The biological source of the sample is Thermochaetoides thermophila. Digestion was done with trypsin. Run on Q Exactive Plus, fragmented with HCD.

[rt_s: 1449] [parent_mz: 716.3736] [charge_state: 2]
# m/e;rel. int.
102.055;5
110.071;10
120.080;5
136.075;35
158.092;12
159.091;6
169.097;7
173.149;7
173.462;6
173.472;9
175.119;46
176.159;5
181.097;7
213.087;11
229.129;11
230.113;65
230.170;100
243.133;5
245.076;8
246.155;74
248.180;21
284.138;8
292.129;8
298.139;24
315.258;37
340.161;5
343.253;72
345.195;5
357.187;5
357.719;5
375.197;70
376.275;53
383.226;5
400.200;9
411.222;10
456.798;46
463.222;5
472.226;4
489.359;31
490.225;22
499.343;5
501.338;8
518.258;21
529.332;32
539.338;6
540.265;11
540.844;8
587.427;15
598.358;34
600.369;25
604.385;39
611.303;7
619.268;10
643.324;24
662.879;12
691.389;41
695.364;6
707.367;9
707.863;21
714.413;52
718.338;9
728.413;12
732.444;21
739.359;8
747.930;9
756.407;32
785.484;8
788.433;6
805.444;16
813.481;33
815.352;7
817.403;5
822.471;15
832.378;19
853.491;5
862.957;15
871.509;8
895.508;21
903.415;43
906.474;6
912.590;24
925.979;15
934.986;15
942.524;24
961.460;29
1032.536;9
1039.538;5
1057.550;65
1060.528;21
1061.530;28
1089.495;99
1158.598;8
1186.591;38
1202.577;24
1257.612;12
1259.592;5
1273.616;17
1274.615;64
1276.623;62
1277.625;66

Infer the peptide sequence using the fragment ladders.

In neutral form, the 2+ precursor at m/z 716.3736 has a mass of 1430.733 Da.

y ladder, starting at 19.018 for water plus a proton, read from the C-terminus:
y1 175.119: +156.101 = R
y2 246.155: +71.036 = A
y3 375.197: +129.042 = E
y4 490.225: +115.028 = D
y5 619.268: +129.043 = E
y6 718.338: +99.070 = V
y7 832.378: +114.040 = N
y8 903.415: +71.037 = A
y9 1089.495: +186.080 = W
End of the y ladder to MH+: 342.24 = L/I with the terminal +229.16

b series | from N-terminus | start H+ (1.007):
b1 343.253: +342.246 = L/I with the terminal +229.16
b2 529.332: +186.079 = W
b3 600.369: +71.037 = A
b4 714.413: +114.044 = N
b5 813.481: +99.068 = V
b6 942.524: +129.043 = E
b7 1057.550: +115.026 = D
b8 1186.591: +129.041 = E
Delta mass, final b ion to full peptide (MH+ minus water): 227.14 = a gap that may be A + R, or L/I + N, or Q + V (this step gives no order)

The peptide in the match is [TMT6plex]-LWANVEDEAR, at 1430.736 Da by calculation. The masses do not tell L from I, so that choice is not read from the ladders.

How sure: near certain, 99%
Fragment assignments: Imm-E 102.055, y1-NH3 158.092, Imm-W 159.091, y1 175.119, y2-NH3 229.129, whole tag 230.170, y2 246.155, a1 315.258, b1 343.253, y3-H2O 357.187, y3 375.197, y4 490.225, a2 501.338, b2 529.332, b3 600.369, y5 619.268, precursor-H2O 2+ 707.367, precursor-NH3 2+ 707.863, b4 714.413, y6 718.338, a5 785.484, b5 813.481, y7-NH3 815.352, y7 832.378, y8 903.415, b6 942.524, b7-H2O 1039.538, b7 1057.550, y9 1089.495, a8 1158.598, b8 1186.591